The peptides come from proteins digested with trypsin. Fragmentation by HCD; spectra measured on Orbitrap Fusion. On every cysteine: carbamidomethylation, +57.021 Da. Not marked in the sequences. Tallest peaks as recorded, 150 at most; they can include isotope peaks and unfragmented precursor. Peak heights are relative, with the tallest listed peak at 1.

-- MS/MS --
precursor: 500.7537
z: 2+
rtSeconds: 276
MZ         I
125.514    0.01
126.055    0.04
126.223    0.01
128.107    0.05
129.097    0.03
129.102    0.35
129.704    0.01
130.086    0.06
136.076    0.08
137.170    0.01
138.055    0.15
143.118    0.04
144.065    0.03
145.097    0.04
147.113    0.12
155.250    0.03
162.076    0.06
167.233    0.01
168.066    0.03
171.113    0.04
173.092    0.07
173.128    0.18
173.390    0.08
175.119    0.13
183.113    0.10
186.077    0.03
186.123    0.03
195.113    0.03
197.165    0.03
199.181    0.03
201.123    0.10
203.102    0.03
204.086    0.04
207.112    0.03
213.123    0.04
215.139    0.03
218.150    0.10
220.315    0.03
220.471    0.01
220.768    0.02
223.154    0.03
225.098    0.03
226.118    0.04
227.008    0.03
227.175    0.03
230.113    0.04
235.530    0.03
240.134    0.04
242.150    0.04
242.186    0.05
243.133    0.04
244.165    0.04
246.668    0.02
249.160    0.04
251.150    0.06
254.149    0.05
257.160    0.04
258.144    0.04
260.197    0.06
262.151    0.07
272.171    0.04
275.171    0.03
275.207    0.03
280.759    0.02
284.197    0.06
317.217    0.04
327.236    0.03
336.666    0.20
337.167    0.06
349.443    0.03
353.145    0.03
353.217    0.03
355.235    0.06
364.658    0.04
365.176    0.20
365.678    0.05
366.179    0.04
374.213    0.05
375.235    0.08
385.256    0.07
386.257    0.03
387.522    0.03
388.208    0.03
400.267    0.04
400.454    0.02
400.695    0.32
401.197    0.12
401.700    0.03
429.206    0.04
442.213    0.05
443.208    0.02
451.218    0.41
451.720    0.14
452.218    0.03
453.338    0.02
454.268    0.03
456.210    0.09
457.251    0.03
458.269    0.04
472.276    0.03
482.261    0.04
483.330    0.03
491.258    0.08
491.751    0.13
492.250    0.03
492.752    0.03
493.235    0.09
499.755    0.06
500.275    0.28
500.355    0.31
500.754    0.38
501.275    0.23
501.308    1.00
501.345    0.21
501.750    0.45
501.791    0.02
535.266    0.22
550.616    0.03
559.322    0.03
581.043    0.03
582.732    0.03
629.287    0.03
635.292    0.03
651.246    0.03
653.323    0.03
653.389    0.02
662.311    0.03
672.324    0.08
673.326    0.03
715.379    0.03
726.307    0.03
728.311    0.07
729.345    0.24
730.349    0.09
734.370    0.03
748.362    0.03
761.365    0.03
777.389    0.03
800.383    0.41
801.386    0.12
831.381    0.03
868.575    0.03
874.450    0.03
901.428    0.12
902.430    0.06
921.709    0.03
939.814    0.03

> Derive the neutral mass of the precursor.
Result 999.493 Da; calc: (m/z − 1.00728) × 2.

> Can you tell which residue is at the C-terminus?
Arginine, written R.

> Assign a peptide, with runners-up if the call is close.
VTAGHCISR (very strong, 99%)

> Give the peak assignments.
145.097 [internal TA-CO] | 173.092 [internal TA] | 173.128 [a2] | 175.119 [y1] | 183.113 [b2-H2O] | 201.123 [b2] | 230.113 [internal TAG] | 244.165 [a3] | 254.149 [b3-H2O] | 262.151 [y2] | 336.666 [y5^2+] | 337.167 [y5^2+ 13C] | 365.176 [y6^2+] | 365.678 [y6^2+ 13C] | 366.179 [y6^2+ 13C2] | 375.235 [y3] | 400.695 [y7^2+] | 401.197 [y7^2+ 13C] | 401.700 [y7^2+ 13C2] | 442.213 [y8-H2O^2+] | 451.218 [y8^2+] | 451.720 [y8^2+ 13C] | 452.218 [y8^2+ 13C2] | 491.751 [prec-H2O^2+] | 492.250 [prec-H2O^2+ 13C] | 492.752 [prec-H2O^2+ 13C2] | 500.754 [prec^2+] | 535.266 [y4] | 672.324 [y5] | 673.326 [y5 13C] | 729.345 [y6] | 730.349 [y6 13C] | 800.383 [y7] | 801.386 [y7 13C] | 901.428 [y8] | 902.430 [y8 13C]

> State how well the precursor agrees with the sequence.
The calculated m/z is 500.7533, so the error is +0.8 ppm.

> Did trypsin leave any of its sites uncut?
The peptide contains none.

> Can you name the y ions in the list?
y1, y2, y3, y4, y5, y6, y7 and y8.